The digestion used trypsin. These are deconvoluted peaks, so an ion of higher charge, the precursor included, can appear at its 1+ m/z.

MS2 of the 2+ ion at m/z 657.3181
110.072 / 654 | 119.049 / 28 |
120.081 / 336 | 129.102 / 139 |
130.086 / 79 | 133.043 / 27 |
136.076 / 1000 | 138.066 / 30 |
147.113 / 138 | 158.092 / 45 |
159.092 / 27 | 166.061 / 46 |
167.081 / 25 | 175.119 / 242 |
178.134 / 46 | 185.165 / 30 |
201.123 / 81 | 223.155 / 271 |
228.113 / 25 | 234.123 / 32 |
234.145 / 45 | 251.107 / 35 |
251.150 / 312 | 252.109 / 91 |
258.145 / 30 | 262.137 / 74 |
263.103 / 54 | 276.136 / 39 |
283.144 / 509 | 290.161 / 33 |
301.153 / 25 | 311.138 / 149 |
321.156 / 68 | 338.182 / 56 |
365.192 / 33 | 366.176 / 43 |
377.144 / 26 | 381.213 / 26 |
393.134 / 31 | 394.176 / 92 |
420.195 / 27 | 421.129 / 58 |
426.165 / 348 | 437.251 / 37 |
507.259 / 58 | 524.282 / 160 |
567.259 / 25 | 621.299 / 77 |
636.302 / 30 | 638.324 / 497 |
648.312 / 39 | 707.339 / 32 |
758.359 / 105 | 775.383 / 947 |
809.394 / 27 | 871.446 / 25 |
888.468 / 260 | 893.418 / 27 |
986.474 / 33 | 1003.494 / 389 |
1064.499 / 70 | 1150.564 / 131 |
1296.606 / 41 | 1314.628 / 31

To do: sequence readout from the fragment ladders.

The uncharged mass of the precursor at m/z 657.3181 (2+) is 1312.622 Da.

Starting from water plus a proton (19.018), the y series reads from the C-terminus:
y1 175.119: +156.101 = R
y2 338.182: +163.063 = Y
y3 437.251: +99.069 = V
y4 524.282: +87.031 = S
y5 638.324: +114.042 = N
y6 775.383: +137.059 = H
y7 888.468: +113.085 = L/I
y8 1003.494: +115.026 = D
y9 1150.564: +147.070 = F
Last y ion to whole peptide (MH+): 163.06 = Y

b-ion ladder, read starting at the N-terminus, from a single proton (1.007):
b2 311.138: +310.131 = a gap (could be F + Y, in either order)
b3 426.165: +115.027 = D

YFDIHNSVYR, calculated mass 1312.620 Da, is the peptide that was matched. The masses do not tell L from I, so that choice is not read from the ladders.

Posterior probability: 0.99
Annotation:
110.072 immonium H
120.081 immonium F
136.076 immonium Y
158.092 y1-NH3
175.119 y1
223.155 int. IH-CO
251.150 int. IH
252.109 int. HN
263.103 int. FD
283.144 a2
301.153 int. NSV
311.138 b2
321.156 y2-NH3
338.182 y2
365.192 int. IHN
366.176 int. DIH
426.165 b3
437.251 y3
507.259 y4-NH3
524.282 y4
621.299 y5-NH3
638.324 y5
648.312 precursor-H2O++
758.359 y6-NH3
775.383 y6
871.446 y7-NH3
888.468 y7
986.474 y8-NH3
1003.494 y8
1150.564 y9